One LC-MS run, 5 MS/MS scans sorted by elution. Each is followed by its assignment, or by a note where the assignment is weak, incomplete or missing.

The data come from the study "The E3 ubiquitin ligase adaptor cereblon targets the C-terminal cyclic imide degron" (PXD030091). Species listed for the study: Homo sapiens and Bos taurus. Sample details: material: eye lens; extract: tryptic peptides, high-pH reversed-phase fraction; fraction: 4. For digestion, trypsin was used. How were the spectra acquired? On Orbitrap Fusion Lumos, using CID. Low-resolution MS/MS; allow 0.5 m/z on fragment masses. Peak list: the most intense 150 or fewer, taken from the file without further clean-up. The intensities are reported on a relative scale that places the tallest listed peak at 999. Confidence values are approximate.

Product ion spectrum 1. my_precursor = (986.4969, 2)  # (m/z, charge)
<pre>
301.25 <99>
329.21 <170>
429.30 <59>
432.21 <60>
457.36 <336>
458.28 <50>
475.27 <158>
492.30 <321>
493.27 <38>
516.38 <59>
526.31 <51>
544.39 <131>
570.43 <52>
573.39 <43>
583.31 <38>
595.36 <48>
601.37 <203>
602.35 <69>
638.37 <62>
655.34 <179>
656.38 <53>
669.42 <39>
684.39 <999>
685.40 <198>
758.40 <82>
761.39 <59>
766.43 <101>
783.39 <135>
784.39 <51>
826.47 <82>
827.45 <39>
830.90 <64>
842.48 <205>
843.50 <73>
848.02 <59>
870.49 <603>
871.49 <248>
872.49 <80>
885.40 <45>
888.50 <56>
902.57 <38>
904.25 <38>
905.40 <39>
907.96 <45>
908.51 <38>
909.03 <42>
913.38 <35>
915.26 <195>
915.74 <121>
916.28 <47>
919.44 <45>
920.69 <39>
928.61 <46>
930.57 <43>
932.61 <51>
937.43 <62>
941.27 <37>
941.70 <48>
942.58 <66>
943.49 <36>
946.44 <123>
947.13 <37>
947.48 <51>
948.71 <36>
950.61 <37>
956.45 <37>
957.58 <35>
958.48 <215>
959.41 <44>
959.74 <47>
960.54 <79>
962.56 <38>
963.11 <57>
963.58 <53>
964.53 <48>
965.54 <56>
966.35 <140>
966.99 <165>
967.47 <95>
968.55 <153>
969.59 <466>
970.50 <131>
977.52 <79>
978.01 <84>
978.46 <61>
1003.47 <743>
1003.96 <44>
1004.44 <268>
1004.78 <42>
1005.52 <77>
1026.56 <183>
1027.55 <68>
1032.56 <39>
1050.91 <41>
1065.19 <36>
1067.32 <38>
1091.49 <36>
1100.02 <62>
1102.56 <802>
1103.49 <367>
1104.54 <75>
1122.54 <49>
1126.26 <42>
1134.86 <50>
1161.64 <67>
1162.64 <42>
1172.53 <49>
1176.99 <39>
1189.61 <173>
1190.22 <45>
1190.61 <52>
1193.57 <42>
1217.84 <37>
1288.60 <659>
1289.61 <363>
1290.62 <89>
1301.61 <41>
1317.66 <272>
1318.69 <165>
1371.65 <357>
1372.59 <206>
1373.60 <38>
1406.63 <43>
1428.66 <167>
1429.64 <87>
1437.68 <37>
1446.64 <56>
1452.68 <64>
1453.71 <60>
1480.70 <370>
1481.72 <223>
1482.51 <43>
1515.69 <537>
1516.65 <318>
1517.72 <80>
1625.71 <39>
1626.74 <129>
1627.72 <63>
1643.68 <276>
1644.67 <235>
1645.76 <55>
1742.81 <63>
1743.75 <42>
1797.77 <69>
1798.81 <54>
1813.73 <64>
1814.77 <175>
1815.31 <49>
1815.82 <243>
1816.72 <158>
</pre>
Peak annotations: [(301.25, "a1"), (329.21, "b1"), (429.30, "a2"), (457.36, "b2"), (458.28, "b2 13C"), (475.27, "y4-NH3"), (492.30, "y4"), (493.27, "y4 13C"), (516.38, "a3"), (526.31, "b3-H2O"), (544.39, "b3"), (573.39, "a4"), (583.31, "b4-H2O"), (601.37, "b4"), (602.35, "b4 13C"), (638.37, "y5-NH3"), (655.34, "y5"), (684.39, "b5"), (685.40, "b5 13C"), (758.40, "y13(2+)"), (766.43, "y6-NH3"), (783.39, "y6"), (784.39, "y6 13C"), (842.48, "a6"), (870.49, "b6"), (871.49, "b6 13C"), (946.44, "y7"), (969.59, "b7"), (970.50, "b7 13C"), (1003.47, "y8"), (1026.56, "b8"), (1027.55, "b8 13C"), (1102.56, "y9"), (1103.49, "y9 13C"), (1161.64, "a9"), (1172.53, "b9-NH3"), (1189.61, "b9"), (1288.60, "y10"), (1289.61, "y10 13C"), (1317.66, "b10"), (1318.69, "b10 13C"), (1371.65, "y11"), (1372.59, "y11 13C"), (1428.66, "y12"), (1429.64, "y12 13C"), (1480.70, "b11"), (1481.72, "b11 13C"), (1515.69, "y13"), (1516.65, "y13 13C"), (1625.71, "y14-H2O"), (1626.74, "y14-NH3"), (1627.72, "y14-NH3 13C"), (1643.68, "y14"), (1644.67, "y14 13C")]
Interpretation: [TMT6plex]-VQSGT[Dehydrated]WVGYQYPGYR
Certainty: 85%
Other candidates: anything else (15%)
Intensity explained: 66%
Cleavages seen: 11 of 14

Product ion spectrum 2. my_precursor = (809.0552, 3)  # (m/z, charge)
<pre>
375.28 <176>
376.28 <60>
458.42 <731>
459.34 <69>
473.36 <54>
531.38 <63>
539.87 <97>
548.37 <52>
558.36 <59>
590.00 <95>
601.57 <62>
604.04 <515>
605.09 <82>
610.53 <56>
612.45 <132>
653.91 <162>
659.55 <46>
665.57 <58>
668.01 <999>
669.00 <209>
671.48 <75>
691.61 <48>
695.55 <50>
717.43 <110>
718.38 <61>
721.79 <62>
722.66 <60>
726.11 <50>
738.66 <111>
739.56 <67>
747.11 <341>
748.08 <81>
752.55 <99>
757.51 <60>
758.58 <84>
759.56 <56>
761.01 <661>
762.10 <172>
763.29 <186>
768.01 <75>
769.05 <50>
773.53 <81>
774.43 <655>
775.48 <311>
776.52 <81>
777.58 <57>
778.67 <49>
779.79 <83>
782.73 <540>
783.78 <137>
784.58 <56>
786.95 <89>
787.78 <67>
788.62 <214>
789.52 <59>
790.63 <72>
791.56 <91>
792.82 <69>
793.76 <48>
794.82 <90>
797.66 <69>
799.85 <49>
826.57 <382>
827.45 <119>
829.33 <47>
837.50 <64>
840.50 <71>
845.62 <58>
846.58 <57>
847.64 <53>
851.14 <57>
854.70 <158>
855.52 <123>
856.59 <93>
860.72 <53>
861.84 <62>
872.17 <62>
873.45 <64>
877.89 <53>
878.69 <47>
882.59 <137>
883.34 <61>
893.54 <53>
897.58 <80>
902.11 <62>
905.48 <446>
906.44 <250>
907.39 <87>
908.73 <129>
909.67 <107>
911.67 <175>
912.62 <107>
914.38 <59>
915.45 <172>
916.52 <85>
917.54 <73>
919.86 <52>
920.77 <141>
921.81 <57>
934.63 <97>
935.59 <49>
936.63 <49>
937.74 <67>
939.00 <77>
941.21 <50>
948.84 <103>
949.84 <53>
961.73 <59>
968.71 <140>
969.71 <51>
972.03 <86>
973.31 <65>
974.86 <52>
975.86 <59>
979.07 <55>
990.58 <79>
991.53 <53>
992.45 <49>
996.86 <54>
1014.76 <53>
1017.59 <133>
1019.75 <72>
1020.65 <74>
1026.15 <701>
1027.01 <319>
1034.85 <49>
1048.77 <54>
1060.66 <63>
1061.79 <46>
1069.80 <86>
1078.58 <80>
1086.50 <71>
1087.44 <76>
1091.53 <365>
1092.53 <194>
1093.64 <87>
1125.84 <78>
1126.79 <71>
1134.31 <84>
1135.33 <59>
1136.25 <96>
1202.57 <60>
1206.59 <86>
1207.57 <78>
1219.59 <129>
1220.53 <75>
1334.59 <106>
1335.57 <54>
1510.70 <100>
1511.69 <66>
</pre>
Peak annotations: [(375.28, "y3"), (376.28, "y3 13C"), (458.42, "b6(2+)"), (539.87, "b7(2+)"), (558.36, "b3"), (604.04, "b8(2+)"), (668.01, "b9(2+)"), (717.43, "y6"), (718.38, "y6 13C"), (761.01, "b10(2+)"), (774.43, "y7"), (775.48, "y7 13C"), (826.57, "b11(2+)"), (905.48, "y8"), (906.44, "y8 13C"), (911.67, "b13(2+)"), (915.45, "b6"), (916.52, "b6 13C"), (934.63, "y15(2+)"), (968.71, "b14(2+)"), (1026.15, "b15(2+)"), (1069.80, "b16(2+)"), (1078.58, "b7"), (1091.53, "y9"), (1092.53, "y9 13C"), (1206.59, "b8"), (1207.57, "b8 13C"), (1219.59, "y10"), (1220.53, "y10 13C"), (1334.59, "b9"), (1335.57, "b9 13C"), (1510.70, "y12"), (1511.69, "y12 13C")]
Interpretation: [TMT6plex]-RGDYPD[Dehydrated]YQQWMGLNDSIR
Certainty: 60%
Other candidates: [TMT6plex]-RGD[Dehydrated]YPDYQQWMGLNDSIR (25%); anything else (15%)
Too few site-determining ions to place the modification firmly.

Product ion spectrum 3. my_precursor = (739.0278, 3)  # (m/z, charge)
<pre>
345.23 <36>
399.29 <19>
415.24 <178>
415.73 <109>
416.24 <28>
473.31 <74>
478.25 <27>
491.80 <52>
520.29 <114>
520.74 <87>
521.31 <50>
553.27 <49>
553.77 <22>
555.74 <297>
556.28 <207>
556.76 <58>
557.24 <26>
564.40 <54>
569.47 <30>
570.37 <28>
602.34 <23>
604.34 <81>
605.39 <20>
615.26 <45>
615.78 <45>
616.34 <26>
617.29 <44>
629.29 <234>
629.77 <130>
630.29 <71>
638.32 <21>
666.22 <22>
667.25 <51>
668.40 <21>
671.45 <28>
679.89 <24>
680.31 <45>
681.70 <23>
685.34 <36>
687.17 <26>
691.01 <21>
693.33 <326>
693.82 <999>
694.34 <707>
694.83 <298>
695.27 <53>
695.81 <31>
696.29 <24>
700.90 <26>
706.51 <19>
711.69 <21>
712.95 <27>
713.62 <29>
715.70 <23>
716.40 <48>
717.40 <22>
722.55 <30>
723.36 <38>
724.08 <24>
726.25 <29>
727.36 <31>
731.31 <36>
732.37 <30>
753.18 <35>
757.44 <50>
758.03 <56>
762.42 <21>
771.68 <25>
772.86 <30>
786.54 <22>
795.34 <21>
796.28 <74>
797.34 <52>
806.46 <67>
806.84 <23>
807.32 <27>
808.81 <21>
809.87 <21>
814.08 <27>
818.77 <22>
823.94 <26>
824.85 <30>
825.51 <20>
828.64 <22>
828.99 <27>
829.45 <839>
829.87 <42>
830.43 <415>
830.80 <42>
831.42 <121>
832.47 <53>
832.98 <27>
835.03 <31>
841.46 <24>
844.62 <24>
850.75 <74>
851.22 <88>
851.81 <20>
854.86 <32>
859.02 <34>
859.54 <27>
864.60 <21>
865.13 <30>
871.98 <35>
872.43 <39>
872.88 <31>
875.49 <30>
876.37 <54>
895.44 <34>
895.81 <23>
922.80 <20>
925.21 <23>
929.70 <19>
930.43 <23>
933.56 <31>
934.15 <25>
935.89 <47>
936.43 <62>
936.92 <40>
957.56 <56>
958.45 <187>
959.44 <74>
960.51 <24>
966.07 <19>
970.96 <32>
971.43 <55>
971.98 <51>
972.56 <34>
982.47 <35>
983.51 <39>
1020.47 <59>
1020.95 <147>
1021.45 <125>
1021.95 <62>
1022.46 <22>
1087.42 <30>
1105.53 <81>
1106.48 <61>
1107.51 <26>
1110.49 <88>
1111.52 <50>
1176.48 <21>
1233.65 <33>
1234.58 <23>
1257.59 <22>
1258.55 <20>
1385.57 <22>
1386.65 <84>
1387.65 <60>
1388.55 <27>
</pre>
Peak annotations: [(345.23, "y3"), (415.24, "y7(2+)"), (473.31, "y4"), (520.29, "b6(2+)"), (555.74, "b7(2+)"), (604.34, "y5"), (605.39, "y5 13C"), (629.29, "b8(2+)"), (693.82, "b9(2+)"), (829.45, "y7"), (958.45, "y8"), (959.44, "y8 13C"), (982.47, "b5"), (1020.95, "b15(2+)"), (1105.53, "y9"), (1106.48, "y9 13C"), (1110.49, "b7"), (1111.52, "b7 13C"), (1233.65, "y11"), (1234.58, "y11 13C"), (1257.59, "b8"), (1258.55, "b8 13C"), (1386.65, "b9"), (1387.65, "b9 13C")]
Interpretation: [TMT6plex]-HWNEWGAFQ[Deamidated]PQMQAVR
Certainty: 98%
Other candidates: -
Intensity explained: 37%
Cleavages seen: 9 of 15
Protein match: Beta-crystallin B1 (CRYBB1, P07318)

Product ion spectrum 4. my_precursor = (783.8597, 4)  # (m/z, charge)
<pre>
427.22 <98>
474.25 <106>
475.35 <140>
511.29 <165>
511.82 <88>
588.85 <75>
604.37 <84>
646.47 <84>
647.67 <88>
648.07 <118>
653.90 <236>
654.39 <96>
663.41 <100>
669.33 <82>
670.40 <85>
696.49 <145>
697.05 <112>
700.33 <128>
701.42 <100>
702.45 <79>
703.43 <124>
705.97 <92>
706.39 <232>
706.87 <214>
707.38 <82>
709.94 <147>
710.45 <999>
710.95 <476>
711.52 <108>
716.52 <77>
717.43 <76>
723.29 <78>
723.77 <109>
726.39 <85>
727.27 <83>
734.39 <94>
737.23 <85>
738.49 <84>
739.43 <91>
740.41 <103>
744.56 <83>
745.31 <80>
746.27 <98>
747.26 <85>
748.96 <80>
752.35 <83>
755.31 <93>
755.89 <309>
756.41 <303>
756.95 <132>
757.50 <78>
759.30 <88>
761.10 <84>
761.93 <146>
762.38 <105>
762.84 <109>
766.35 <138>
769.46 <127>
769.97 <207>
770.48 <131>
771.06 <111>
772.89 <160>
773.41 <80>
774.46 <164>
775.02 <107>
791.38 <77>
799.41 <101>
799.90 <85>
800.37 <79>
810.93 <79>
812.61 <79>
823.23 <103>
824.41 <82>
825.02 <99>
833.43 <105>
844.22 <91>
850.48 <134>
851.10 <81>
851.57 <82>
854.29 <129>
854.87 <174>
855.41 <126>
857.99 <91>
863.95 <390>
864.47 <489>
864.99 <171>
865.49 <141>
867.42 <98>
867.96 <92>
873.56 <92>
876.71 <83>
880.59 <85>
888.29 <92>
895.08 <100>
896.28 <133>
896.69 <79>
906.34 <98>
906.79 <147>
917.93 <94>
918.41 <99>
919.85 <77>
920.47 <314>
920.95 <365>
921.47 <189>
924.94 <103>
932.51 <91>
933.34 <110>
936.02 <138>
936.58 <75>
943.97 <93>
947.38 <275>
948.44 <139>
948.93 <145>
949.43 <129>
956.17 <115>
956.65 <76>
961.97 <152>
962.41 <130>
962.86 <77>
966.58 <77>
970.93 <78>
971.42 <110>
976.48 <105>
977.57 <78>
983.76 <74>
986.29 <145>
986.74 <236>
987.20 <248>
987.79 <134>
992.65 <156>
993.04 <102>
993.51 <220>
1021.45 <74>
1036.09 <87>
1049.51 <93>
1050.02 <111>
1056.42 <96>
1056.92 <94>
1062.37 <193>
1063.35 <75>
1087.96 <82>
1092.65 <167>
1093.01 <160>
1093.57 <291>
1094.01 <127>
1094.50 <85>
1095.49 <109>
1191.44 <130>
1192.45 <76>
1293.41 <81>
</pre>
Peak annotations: [(427.22, "y3"), (700.33, "y5"), (755.89, "b11(2+)"), (773.41, "b4-H2O"), (791.38, "b4"), (799.41, "b12(2+)"), (863.95, "b13(2+)"), (906.34, "b5"), (920.95, "b14(2+)"), (947.38, "y7"), (948.44, "y7 13C"), (970.93, "b15(2+)"), (1021.45, "b6"), (1062.37, "y8"), (1063.35, "y8 13C"), (1093.01, "b17(2+)"), (1191.44, "y9"), (1192.45, "y9 13C")]
Interpretation: [TMT6plex]-LYERDDYGGLVSELTEDC[Carbamidomethyl]SC[Carbamidomethyl]IHDR isolated at M+1
Certainty: 99%
Other candidates: -
Intensity explained: 14%
Cleavages seen: 12 of 23
Protein match: Crystallin, gamma A (CRYGA, A0A452DIQ3)

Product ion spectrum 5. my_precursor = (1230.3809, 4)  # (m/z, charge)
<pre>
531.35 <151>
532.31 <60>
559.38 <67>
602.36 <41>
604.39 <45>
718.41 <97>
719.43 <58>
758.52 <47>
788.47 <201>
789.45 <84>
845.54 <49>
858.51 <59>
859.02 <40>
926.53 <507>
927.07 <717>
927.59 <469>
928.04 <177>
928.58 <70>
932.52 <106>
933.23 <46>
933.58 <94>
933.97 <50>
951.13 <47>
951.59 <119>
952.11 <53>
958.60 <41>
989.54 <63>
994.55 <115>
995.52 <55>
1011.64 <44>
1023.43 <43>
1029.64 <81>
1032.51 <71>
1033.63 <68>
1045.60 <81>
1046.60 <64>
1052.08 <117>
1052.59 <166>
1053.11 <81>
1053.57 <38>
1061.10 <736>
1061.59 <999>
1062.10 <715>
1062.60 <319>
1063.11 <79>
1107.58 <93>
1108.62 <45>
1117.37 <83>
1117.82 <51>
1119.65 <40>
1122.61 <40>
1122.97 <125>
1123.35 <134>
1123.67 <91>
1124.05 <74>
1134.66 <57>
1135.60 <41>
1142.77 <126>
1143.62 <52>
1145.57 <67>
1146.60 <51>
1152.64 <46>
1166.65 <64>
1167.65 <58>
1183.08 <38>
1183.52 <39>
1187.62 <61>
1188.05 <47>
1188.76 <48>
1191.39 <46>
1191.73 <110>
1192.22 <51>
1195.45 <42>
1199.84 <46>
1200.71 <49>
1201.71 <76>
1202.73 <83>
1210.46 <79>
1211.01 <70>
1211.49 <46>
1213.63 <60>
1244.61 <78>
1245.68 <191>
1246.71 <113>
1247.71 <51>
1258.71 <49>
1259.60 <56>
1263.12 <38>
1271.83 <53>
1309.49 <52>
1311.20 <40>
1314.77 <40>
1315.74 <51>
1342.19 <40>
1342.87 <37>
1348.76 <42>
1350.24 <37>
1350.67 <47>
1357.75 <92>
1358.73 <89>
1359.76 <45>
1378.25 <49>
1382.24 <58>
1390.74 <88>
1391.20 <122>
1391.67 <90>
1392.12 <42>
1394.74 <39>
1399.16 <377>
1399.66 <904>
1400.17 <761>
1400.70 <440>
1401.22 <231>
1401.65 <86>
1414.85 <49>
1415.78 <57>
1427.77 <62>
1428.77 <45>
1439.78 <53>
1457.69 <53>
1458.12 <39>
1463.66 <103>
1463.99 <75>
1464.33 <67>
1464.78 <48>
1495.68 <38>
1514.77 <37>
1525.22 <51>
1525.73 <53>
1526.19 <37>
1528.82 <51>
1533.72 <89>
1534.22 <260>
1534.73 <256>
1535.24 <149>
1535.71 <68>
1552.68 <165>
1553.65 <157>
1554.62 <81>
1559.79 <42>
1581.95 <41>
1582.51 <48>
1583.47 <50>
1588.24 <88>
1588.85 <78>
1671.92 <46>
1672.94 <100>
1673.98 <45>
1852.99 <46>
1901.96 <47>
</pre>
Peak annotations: [(531.35, "b2"), (532.31, "b2 13C"), (602.36, "b3"), (604.39, "y6"), (718.41, "y7"), (788.47, "b4"), (789.45, "b4 13C"), (926.53, "y14(2+)"), (951.59, "y23(3+)"), (989.54, "b6"), (994.55, "y9"), (995.52, "y9 13C"), (1061.10, "y17(2+)"), (1107.58, "y10"), (1108.62, "y10 13C"), (1122.97, "y28(3+)"), (1213.63, "b8"), (1244.61, "y11"), (1350.67, "b9"), (1357.75, "y12"), (1358.73, "y12 13C"), (1399.66, "b22(2+)"), (1534.22, "b25(2+)"), (1534.73, "b11-H2O"), (1552.68, "b11"), (1553.65, "b11 13C")]
Interpretation: [TMT6plex]-WDAWSNSHHSDSLLSLRPLHIDGPDHK[TMT6plex]LHLFENPAFGGR isolated at M+1
Certainty: 85%
Other candidates: anything else (15%)
Intensity explained: 27%
Cleavages seen: 16 of 38
Protein match: Beta-crystallin B3 (CRYBB3, P19141)